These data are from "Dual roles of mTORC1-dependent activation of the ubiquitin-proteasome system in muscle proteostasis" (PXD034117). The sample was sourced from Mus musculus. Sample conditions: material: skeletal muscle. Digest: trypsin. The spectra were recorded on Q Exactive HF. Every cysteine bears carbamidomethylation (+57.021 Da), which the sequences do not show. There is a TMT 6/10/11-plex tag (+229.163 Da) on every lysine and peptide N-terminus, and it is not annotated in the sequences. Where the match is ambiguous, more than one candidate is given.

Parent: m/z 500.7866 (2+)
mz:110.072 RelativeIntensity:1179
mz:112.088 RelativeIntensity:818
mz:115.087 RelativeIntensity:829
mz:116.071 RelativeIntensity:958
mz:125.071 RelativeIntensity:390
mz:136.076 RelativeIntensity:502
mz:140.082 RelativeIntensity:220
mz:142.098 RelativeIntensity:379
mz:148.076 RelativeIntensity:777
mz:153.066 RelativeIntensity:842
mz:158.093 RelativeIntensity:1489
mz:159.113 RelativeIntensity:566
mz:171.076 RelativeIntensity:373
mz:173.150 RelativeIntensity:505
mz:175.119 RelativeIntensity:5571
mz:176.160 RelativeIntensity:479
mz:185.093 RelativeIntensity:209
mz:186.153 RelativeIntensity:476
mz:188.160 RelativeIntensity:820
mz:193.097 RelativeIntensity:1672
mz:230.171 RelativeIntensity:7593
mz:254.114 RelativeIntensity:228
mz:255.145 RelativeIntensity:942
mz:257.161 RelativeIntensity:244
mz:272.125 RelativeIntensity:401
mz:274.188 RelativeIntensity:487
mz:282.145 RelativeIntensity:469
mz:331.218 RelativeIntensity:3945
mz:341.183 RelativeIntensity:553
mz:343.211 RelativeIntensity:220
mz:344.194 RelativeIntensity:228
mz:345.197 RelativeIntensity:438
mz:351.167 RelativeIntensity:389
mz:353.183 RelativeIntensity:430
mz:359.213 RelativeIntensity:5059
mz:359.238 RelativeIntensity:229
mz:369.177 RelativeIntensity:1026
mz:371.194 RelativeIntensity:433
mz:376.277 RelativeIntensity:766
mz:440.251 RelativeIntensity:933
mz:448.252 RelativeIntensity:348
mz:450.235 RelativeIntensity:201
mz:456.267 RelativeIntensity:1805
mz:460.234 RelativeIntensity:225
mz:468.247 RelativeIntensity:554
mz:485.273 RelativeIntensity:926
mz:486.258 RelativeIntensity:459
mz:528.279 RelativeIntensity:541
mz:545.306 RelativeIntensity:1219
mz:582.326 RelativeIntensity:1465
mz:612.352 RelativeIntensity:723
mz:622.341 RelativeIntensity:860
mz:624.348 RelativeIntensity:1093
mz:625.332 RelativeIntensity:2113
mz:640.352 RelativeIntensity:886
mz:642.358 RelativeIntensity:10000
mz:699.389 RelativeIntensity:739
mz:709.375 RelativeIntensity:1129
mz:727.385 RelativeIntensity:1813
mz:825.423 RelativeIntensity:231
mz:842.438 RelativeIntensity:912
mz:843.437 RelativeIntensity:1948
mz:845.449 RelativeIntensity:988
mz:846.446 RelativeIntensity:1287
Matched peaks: 175.119 -> y1, 274.188 -> y2, 448.252 -> y4, 545.306 -> y5, 642.358 -> y6, 359.213 -> b1, 456.267 -> b2, 640.352 -> b4, 727.385 -> b5, 158.093 -> y1-NH3, 257.161 -> y2-NH3, 343.211 -> y3-H2O, 344.194 -> y3-NH3, 528.279 -> y5-NH3, 624.348 -> y6-H2O, 625.332 -> y6-NH3, 622.341 -> b4-H2O, 709.375 -> b5-H2O, 331.218 -> a1, 699.389 -> a5, 185.093 -> internal-PS, 254.114 -> internal-PSS-H2O, 272.125 -> internal-PSS, 282.145 -> internal-PPS, 369.177 -> internal-PPSS, 371.194 -> internal-PSSV, 468.247 -> internal-PPSSV, 112.088 -> imm(R-NH3), 230.171 -> whole tag
Assignment: EPPSSVR
Posterior probability: 0.99
Could also be: none close
Mods: only the fixed ones
Monoisotopic mass: 999.5552 Da
Precursor mass error: +3.4 ppm
Share of listed intensity explained: 67%
Bonds covered: 6 of 6
Source protein: Isoform 3 of Titin (Ttn, A2ASS6-3)
Protein positions: 3745-3751
Observed mass: 999.559 Da
Residues whose order the peaks leave open: none